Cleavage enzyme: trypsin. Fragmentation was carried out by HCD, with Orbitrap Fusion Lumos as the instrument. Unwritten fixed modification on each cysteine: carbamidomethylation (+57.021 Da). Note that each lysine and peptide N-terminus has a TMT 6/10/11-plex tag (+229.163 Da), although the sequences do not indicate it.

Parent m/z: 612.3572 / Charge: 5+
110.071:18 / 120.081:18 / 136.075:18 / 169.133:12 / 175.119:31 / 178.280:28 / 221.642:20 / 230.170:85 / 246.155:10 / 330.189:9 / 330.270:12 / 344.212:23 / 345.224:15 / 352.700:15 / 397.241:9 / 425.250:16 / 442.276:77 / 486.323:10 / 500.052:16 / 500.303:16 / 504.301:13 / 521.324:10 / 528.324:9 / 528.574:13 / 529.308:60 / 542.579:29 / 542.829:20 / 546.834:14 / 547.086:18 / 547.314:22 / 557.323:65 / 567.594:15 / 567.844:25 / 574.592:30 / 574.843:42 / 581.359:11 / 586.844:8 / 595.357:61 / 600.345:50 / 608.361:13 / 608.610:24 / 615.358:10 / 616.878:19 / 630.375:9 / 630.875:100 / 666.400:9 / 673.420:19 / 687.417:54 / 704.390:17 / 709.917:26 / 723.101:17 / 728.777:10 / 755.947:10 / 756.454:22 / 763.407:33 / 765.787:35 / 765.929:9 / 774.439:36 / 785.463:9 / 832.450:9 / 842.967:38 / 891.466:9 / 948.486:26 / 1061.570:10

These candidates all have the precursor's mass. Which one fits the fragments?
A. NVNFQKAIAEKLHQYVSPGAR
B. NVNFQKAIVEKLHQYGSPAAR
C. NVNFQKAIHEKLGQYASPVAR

Option C.

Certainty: 0.99
Interpreted peaks: 175.119 [y1], 246.155 [y2], 345.224 [y3], 442.276 [y4], 221.642 [y4^2+], 529.308 [y5], 600.345 [y6], 763.407 [y7], 891.466 [y8], 948.486 [y9], 1061.570 [y10], 709.917 [y11^2+], 774.439 [y12^2+], 842.967 [y13^2+], 785.463 [y17^3+], 344.212 [b1], 557.323 [b3], 704.390 [b4], 832.450 [b5], 595.357 [b6^2+], 630.875 [b7^2+], 687.417 [b8^2+], 755.947 [b9^2+], 504.301 [b9^3+], 547.314 [b10^3+], 666.400 [b11^3+], 723.101 [b13^3+], 765.787 [b14^3+], 425.250 [y4-NH3], 765.929 [y12-NH3^2+], 586.844 [b6-NH3^2+], 486.323 [internal QK], 110.071 [immonium H], 120.081 [immonium F], 136.075 [immonium Y], 230.170 [intact tag]